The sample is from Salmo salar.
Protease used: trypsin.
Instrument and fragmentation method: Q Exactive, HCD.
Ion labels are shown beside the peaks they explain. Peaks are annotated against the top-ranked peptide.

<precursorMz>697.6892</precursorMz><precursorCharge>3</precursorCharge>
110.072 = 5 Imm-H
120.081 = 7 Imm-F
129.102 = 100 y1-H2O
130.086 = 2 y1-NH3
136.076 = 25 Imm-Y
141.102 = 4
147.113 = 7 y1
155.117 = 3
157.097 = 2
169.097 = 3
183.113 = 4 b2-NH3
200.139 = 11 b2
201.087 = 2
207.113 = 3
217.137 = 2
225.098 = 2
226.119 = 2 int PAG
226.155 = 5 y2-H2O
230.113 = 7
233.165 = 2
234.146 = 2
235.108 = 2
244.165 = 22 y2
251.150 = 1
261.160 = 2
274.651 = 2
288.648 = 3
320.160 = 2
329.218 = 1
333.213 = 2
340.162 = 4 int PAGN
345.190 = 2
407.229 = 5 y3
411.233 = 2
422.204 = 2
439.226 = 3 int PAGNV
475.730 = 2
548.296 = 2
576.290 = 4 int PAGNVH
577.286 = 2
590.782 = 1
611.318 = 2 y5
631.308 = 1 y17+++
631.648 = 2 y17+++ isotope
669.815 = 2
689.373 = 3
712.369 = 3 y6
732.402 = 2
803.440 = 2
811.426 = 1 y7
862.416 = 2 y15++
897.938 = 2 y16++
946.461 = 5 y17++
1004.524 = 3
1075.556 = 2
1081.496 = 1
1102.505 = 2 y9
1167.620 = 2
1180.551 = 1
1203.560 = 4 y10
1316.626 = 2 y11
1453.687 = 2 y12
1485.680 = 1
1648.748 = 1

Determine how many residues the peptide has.
19 residues in total.

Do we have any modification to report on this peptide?
Yes, as follows: carbamidomethylation on C11.

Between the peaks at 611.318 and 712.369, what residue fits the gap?
Gap of 101.051 observed, consistent with residue mass 101.048 for threonine (T).

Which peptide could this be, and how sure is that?
AKPAGNVHLTC[Carbamidomethyl]MVTGFYPK
Assignment confidence: high, 99%
Probable second peptide in the scan: GVYANDELSIVSK (2+, m/z 697.86): 157.097 b2, 234.146 y2, 320.160 b3, 333.213 y3, 1004.524 y9, 1075.556 y10